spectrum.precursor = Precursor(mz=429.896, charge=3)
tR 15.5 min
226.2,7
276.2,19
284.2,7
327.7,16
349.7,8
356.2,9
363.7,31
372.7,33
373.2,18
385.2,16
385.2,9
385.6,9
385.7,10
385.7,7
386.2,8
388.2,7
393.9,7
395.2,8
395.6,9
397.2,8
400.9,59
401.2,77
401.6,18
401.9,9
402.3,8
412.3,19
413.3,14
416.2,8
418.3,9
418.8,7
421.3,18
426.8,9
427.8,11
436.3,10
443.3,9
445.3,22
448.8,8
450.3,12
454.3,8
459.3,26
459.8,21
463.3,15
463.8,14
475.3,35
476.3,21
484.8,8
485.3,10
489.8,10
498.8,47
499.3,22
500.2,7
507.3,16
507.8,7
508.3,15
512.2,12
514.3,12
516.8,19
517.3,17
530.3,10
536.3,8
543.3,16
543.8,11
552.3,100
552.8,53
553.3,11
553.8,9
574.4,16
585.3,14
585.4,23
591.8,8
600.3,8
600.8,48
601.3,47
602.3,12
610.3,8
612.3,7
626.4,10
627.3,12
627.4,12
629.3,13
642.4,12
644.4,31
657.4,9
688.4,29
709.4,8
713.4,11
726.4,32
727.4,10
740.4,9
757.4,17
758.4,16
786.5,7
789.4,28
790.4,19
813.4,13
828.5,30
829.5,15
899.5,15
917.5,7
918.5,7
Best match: SPADKTNVKAAW
Certainty: 99%
Monoisotopic mass: 1286.6619 Da
Intensity explained: 28%
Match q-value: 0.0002
Explained peaks: 276.2 is y2, 475.3 is y4, 574.4 is y5, 688.4 is y6, 789.4 is y7, 917.5 is y8, 459.3 is y8++, 516.8 is y9++, 552.3 is y10++, 600.8 is y11++, 401.2 is y11+++, 499.3 is b5, 600.3 is b6, 813.4 is b8, 507.8 is y9-H2O++, 591.8 is y11-H2O++, 500.2 is b5 iso1

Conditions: The sample analysed here came from Homo sapiens. The sample: material: neural retina; clinical group: healthy (no visual impairment). Proteolysis: chymotrypsin. Instrument of acquisition: timsTOF Pro 2. Fragment m/z values are accurate only to about 0.5.